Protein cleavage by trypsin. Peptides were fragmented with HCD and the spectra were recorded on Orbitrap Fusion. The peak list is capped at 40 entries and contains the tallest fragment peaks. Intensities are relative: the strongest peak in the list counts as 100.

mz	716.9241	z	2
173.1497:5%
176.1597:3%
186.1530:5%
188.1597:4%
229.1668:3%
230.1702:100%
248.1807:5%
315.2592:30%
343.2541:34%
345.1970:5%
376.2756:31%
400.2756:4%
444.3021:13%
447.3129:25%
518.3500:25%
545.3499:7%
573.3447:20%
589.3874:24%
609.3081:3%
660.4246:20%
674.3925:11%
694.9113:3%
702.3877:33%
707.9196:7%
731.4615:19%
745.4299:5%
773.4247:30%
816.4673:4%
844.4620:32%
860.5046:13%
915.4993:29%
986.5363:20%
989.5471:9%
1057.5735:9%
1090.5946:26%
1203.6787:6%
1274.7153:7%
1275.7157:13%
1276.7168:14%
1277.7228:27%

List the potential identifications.
- (+229.16)-ITEEAAAAAK(+229.16) (firm, 99%)

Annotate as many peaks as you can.
230.1702 [intact tag], 315.2592 [a1], 343.2541 [b1], 376.2756 [y1], 444.3021 [b2], 447.3129 [y2], 518.3500 [y3], 545.3499 [a3], 573.3447 [b3], 589.3874 [y4], 660.4246 [y5], 674.3925 [a4], 702.3877 [b4], 707.9196 [parent-H2O²⁺], 731.4615 [y6], 745.4299 [a5], 773.4247 [b5], 816.4673 [a6], 844.4620 [b6], 860.5046 [y7], 915.4993 [b7], 986.5363 [b8], 989.5471 [y8], 1057.5735 [b9], 1090.5946 [y9]

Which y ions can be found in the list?
y1, y2, y3, y4, y5, y6, y7, y8 and y9.

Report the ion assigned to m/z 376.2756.
What appears at m/z 376.2756 is y1, namely the last residue (K), charge 1+.

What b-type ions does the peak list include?
b1, b2, b3, b4, b5, b6, b7, b8 and b9.